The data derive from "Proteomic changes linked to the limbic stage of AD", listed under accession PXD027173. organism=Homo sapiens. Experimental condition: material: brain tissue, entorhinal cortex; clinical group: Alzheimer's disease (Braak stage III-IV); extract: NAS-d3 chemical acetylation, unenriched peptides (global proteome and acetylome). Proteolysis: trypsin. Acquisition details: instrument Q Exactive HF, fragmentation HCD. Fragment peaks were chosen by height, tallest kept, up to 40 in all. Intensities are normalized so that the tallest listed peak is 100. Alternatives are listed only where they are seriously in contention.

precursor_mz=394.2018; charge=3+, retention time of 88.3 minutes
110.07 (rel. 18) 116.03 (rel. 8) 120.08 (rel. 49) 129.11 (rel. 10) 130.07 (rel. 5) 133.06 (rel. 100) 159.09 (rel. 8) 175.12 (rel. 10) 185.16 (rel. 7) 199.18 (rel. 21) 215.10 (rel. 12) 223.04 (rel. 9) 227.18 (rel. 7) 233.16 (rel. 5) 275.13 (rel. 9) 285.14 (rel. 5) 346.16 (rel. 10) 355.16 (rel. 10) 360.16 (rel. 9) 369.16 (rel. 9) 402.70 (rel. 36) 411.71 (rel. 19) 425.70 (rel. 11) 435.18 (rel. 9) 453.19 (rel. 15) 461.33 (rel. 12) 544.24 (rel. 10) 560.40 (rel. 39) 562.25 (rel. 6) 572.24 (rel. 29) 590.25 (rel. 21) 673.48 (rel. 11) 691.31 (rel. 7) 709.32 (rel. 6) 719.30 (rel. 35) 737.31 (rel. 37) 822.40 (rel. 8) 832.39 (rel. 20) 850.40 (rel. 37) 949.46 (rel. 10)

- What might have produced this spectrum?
  EWHHFLVVN
Posterior probability: 99%

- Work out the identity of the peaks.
  110.07 -> Imm-H, 116.03 -> y1-NH3, 120.08 -> Imm-F, 133.06 -> y1, 159.09 -> Imm-W, 215.10 -> y2-NH3, 275.13 -> int HH, 285.14 -> int HF, 360.16 -> b5-H2O++, 369.16 -> b5++, 425.70 -> b6++, 435.18 -> b3-H2O, 453.19 -> b3, 562.25 -> a4, 572.24 -> b4-H2O, 590.25 -> b4, 709.32 -> a5, 719.30 -> b5-H2O, 737.31 -> b5, 822.40 -> a6, 832.39 -> b6-H2O, 850.40 -> b6, 949.46 -> b7